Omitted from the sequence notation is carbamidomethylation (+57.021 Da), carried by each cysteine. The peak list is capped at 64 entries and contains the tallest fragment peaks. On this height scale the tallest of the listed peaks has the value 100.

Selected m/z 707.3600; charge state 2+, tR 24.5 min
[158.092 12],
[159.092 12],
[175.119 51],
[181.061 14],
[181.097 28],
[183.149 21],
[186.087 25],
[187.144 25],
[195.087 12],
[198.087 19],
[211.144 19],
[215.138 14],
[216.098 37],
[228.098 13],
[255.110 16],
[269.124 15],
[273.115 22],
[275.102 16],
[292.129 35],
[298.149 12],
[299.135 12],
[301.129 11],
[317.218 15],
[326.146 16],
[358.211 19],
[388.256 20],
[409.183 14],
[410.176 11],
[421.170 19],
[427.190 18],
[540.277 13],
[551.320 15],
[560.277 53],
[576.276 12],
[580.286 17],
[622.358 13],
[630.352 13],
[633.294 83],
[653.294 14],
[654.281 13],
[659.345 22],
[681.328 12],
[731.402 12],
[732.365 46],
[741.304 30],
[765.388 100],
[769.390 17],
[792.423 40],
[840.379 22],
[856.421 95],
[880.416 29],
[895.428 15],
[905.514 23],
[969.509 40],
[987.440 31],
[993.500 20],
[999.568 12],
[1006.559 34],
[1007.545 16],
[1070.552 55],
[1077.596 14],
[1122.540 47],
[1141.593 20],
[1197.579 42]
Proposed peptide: GAGSATLSM[+15.9949]AYAAVK [0.90]
Molecular formula: C60H100N16O21S
Precursor error: +6.0 ppm
Share of listed intensity explained: 32%
Bonds covered: 10 of 14
Annotated peaks: 856.42 y8; 1070.55 y10; 969.51 y9; 792.42 y8-64; 1006.56 y10-64; 186.09 b3; 905.51 y9-64; 273.12 b4; 1141.59 y11; 388.26 y4; 427.19 b6-18; 769.39 y7; 255.11 b4-18; 326.15 b5-18; 317.22 y3; 551.32 y5; 1077.60 y11-64; 540.28 b7-18; 622.36 y6; 158.09 a3
Likely interfering peptide: SQPLFVSGGDDYK (2+), giving 216.10 b2; 741.30 y7; 840.38 y8; 987.44 y9; 1197.58 y11

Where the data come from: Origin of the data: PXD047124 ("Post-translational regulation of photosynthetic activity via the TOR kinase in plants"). Sample species: Nicotiana benthamiana. Conditions of this sample: material: leaf; treatment: biotin labelling; time: 30 min; extract: streptavidin enrichment of biotinylated proteins. Digest: trypsin. The spectra come from Q Exactive, and fragmentation was by HCD.